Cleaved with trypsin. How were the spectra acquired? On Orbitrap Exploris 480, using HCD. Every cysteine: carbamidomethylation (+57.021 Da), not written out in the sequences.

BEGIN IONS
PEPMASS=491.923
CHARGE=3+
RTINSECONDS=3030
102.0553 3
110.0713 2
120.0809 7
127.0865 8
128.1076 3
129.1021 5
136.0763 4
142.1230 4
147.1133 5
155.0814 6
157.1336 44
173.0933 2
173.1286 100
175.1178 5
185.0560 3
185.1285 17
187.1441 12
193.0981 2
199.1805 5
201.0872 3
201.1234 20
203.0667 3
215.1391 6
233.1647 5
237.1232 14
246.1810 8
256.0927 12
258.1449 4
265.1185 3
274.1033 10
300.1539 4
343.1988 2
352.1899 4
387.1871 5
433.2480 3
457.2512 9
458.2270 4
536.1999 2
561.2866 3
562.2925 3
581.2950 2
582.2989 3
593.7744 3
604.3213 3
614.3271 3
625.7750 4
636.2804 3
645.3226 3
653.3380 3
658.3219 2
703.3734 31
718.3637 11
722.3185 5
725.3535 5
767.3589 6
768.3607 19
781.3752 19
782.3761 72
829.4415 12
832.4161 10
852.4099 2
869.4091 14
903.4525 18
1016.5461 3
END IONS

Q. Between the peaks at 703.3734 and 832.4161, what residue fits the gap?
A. The separation is 129.0427, consistent with glutamate (E) at residue mass 129.0426.

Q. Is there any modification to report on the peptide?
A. No.

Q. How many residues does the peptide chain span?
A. It contains 14 residues.

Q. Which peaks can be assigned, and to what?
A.
y1: 175.12
y6: 703.37
y6^2: 352.19
y7: 832.42
y8: 903.45
y9: 1016.55
y12^2: 645.32
b2: 185.13
b3: 300.15
b4: 387.19
b5: 458.23
a2: 157.13
internal DSA-H2O: 256.09
internal DSA: 274.10
internal SALA: 343.20
immonium E: 102.06

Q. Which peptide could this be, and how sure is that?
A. ALDSALAEPDSTKR
Confidence in the match: 99%
Other possibilities: none found

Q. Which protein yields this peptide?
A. Substrate binding component of ABC transporter (pRL120326, Q1M4D5, Rhizobium johnstonii), residues 461 to 474 (not unique: other genes encoding it, 8).

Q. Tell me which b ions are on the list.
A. b2, b3, b4 and b5.

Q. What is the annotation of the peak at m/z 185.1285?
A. The m/z 185.1285 peak is b2, meaning the first 2 residues (AL), charge 1+.

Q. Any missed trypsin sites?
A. The enzyme failed to cut after K13, giving a count of 1.